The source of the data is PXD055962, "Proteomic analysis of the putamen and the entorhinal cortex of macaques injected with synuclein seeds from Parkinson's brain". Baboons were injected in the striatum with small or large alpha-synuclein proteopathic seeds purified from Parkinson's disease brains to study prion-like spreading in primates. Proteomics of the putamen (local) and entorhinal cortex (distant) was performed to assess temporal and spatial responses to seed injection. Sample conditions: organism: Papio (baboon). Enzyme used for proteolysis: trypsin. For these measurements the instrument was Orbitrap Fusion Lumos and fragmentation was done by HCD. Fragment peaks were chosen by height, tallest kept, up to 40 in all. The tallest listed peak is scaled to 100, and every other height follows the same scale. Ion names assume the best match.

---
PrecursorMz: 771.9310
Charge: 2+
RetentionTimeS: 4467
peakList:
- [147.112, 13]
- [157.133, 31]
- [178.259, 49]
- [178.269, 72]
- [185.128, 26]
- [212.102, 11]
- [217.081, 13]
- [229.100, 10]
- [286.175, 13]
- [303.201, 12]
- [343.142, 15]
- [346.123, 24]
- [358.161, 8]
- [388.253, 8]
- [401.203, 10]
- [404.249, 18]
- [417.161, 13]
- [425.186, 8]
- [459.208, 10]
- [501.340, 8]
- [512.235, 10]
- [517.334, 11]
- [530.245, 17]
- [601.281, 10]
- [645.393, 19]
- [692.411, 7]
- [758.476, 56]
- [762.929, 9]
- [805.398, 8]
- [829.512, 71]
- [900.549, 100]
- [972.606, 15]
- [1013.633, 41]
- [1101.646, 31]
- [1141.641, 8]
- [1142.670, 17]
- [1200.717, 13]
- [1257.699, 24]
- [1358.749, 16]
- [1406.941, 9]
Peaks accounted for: {"y1": 147.112, "b2": 212.102, "b3": 343.142, "y3": 388.253, "int ETLG": 401.203, "b4-NH3": 425.186, "y4": 501.340, "y7": 758.476, "prec-H2O++": 762.929, "y9": 972.606, "y10": 1101.646, "y11": 1200.717}
Suggested sequence: NPMVETLGTVLQLK
Conf.: 0.99
Modified residues: none
Precursor error: -0.8 ppm
Share of listed intensity explained: 23%
Backbone bonds with an ion: 8 of 13
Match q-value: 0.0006
Residues whose order the peaks leave open: N1-P2, T6-L7, G8-V10, Q12-L13